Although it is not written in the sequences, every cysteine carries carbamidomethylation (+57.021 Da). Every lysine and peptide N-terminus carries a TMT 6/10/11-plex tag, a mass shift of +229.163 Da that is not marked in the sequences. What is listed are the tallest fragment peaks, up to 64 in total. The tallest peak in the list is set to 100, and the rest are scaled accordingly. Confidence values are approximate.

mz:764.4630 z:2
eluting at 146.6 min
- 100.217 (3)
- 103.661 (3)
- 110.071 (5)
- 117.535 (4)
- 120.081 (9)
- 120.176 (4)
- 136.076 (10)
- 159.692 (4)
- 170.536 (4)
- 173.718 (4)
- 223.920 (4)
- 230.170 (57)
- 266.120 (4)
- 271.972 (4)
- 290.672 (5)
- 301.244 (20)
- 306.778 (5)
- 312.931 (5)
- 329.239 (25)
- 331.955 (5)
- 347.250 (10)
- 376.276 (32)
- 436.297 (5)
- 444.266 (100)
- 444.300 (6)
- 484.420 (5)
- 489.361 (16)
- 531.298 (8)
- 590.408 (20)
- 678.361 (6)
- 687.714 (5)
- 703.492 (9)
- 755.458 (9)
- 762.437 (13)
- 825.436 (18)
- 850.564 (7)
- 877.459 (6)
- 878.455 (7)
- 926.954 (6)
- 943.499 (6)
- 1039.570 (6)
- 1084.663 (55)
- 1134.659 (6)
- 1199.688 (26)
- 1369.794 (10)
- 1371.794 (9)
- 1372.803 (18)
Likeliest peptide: VN[+0.9840]SFFITLK [confident]
Modified residues: deamidation on N2 | Molecular formula: C68[13C]8H120N12[15N]2O18 | Calculated mass: 1526.9114 Da | Matched intensity: 70% | From protein: Apolipoprotein A-IV (APOA4, M3W955) | Position in protein: 351-359 | Residues whose order the peaks leave open: none
Ions assigned:
- 100.217 (3) "none"
- 103.661 (3) "none"
- 110.071 (5) "none"
- 117.535 (4) "none"
- 120.081 (9) "Imm-F"
- 120.176 (4) "none"
- 136.076 (10) "none"
- 159.692 (4) "none"
- 170.536 (4) "none"
- 173.718 (4) "none"
- 223.920 (4) "none"
- 230.170 (57) "tag ion"
- 266.120 (4) "none"
- 271.972 (4) "none"
- 290.672 (5) "none"
- 301.244 (20) "a1"
- 306.778 (5) "none"
- 312.931 (5) "none"
- 329.239 (25) "b1"
- 331.955 (5) "none"
- 347.250 (10) "none"
- 376.276 (32) "y1"
- 436.297 (5) "none"
- 444.266 (100) "b2"
- 444.300 (6) "none"
- 484.420 (5) "none"
- 489.361 (16) "y2"
- 531.298 (8) "b3"
- 590.408 (20) "y3"
- 678.361 (6) "b4"
- 687.714 (5) "none"
- 703.492 (9) "y4"
- 755.458 (9) "parent-H2O²⁺"
- 762.437 (13) "none"
- 825.436 (18) "b5"
- 850.564 (7) "y5"
- 877.459 (6) "none"
- 878.455 (7) "none"
- 926.954 (6) "none"
- 943.499 (6) "none"
- 1039.570 (6) "b7"
- 1084.663 (55) "y7"
- 1134.659 (6) "none"
- 1199.688 (26) "y8"
- 1369.794 (10) "none"
- 1371.794 (9) "none"
- 1372.803 (18) "none"

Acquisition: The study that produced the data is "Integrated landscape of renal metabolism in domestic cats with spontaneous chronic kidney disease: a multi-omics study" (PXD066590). Sample species: Felis catus. The sample: material: kidney medulla. enzyme=trypsin. Recorded on Orbitrap Fusion Lumos.